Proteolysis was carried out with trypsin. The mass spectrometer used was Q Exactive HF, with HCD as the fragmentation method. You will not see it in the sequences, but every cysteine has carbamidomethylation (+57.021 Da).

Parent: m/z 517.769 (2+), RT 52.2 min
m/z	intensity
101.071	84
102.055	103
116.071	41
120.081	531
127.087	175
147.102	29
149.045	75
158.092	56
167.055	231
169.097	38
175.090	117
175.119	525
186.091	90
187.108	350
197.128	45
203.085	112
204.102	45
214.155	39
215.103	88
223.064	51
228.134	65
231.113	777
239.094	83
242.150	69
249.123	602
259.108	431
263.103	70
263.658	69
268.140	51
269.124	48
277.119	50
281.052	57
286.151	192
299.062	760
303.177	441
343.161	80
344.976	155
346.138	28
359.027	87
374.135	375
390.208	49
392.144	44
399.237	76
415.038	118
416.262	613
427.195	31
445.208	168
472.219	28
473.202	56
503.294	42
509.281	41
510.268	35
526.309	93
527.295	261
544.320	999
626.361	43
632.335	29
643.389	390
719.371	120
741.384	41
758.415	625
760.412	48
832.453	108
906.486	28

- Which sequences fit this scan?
  1. EFDVQIQR | 99%

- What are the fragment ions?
    544.320 y4
  758.415 y6
  416.262 y3
  249.123 a2
  120.081 imm(F)
  175.119 y1
  303.177 y2
  259.108 b2-H2O
  643.389 y5
  374.135 b3-H2O
  187.108 int(DV-CO)
  527.295 y4-NH3
  286.151 y2-NH3
  102.055 a1
  526.309 y4-H2O
  215.103 int(DV)
  101.071 imm(Q)
  343.161 int(DVQ)
  399.237 y3-NH3
  263.103 int(FD)
  242.150 int(QI)
  228.134 int(VQ)
  158.092 y1-NH3
  473.202 b4-H2O
  277.119 b2
  392.144 b3
  626.361 y5-NH3
  741.384 y6-NH3
  214.155 int(QI-CO)

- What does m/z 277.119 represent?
  The peak at m/z 277.119 is b2: the first 2 residues (EF), charge 1+.